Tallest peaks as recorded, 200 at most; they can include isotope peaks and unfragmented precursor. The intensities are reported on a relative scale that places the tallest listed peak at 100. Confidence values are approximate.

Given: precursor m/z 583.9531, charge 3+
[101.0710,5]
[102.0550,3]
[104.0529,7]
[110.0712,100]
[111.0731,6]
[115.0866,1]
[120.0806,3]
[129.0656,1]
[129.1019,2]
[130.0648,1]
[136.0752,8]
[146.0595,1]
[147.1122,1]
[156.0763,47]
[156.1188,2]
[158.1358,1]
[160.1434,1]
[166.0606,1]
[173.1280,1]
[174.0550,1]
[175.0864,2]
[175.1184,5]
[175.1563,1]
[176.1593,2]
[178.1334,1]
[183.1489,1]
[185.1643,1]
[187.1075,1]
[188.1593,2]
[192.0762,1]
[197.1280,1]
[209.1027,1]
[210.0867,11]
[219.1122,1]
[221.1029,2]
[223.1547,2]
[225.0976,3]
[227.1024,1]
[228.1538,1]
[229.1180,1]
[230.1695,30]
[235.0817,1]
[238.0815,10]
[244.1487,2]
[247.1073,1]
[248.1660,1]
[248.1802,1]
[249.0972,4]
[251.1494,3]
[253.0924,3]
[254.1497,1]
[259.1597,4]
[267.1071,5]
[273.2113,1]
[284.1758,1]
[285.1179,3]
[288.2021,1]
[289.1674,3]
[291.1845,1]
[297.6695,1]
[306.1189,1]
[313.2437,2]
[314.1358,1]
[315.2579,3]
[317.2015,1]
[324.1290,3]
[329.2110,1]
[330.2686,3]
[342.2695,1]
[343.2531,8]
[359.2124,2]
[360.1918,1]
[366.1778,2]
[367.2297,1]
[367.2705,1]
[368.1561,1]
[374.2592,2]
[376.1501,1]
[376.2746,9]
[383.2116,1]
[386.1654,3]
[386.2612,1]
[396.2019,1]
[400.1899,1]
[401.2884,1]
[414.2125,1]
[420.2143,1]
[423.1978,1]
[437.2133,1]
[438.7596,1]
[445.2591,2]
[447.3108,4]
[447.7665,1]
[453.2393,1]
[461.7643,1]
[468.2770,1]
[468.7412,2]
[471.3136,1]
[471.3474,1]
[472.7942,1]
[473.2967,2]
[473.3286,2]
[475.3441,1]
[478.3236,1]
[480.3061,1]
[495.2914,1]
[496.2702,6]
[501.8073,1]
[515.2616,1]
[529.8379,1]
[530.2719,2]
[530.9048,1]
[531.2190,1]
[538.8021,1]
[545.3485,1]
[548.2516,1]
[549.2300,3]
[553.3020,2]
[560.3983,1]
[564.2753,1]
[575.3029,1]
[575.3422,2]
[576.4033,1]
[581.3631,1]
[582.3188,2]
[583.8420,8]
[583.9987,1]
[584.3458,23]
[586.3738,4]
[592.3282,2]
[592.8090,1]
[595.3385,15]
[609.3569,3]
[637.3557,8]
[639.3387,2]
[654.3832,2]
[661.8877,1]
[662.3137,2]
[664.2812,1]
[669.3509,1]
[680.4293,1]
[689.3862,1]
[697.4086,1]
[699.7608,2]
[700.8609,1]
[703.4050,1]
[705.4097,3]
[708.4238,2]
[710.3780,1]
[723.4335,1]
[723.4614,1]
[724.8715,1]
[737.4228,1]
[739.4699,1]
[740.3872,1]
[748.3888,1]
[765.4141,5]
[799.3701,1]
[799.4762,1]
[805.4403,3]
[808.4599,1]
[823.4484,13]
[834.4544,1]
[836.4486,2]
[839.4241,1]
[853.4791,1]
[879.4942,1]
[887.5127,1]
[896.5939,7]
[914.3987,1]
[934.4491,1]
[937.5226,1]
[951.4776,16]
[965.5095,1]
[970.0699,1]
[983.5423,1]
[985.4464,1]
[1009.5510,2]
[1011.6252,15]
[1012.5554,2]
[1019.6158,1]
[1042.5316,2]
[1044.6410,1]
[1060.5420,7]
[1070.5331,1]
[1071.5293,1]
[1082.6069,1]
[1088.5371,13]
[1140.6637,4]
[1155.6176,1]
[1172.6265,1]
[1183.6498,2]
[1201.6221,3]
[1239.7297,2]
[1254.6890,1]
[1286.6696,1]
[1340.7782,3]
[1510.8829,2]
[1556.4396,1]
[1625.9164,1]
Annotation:
- 156.0763: y1
- 285.1179: y2
- 386.1654: y3
- 549.2300: y4
- 662.3137: y5
- 799.3701: y6
- 400.1899: y6 2+
- 914.3987: y7
- 343.2531: b1
- 637.3557: b3
- 765.4141: b4
- 836.4486: b5
- 951.4776: b6
- 1088.5371: b7
- 1201.6221: b8
- 267.1071: y2-H2O
- 368.1561: y3-H2O
- 531.2190: y4-H2O
- 748.3888: b4-NH3
- 934.4491: b6-NH3
- 1070.5331: b7-H2O
- 315.2579: a1
- 478.3236: a2
- 609.3569: a3
- 737.4228: a4
- 808.4599: a5
- 1060.5420: a7
- 223.1547: int HL-CO
- 225.0976: int DH-CO
- 251.1494: int HL
- 253.0924: int DH
- 324.1290: int ADH
- 366.1778: int DHL
- 414.2125: int HLY
- 437.2133: int ADHL
- 515.2616: int HLYT
- 101.0710: Imm-Q
- 102.0550: Imm-E
- 104.0529: Imm-M
- 110.0712: Imm-H
- 136.0752: Imm-Y
- 230.1695: whole tag
- 111.0731: Imm-H isotope
- 1071.5293: b7-H2O isotope
Match: (tmt)-LYMQADHLYTEH - very high
Modified residues: a TMT 6/10/11-plex tag on the N-terminus
Calculated mass: 1748.8395 Da
Share of listed intensity explained: 52%
Bond coverage: 10 of 11
From protein: ADAM10 endopeptidase (NEMVEDRAFT_v1g20904, A7S393)
Taxon: Nematostella vectensis
Specificity: one end was not made by the enzyme
Order taken from the database: Y2-M3

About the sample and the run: Organism of origin: Nematostella vectensis. Experimental condition: material: decellularized mesoglea (extracellular matrix). Cleavage enzyme: trypsin. Instrument used: Q Exactive.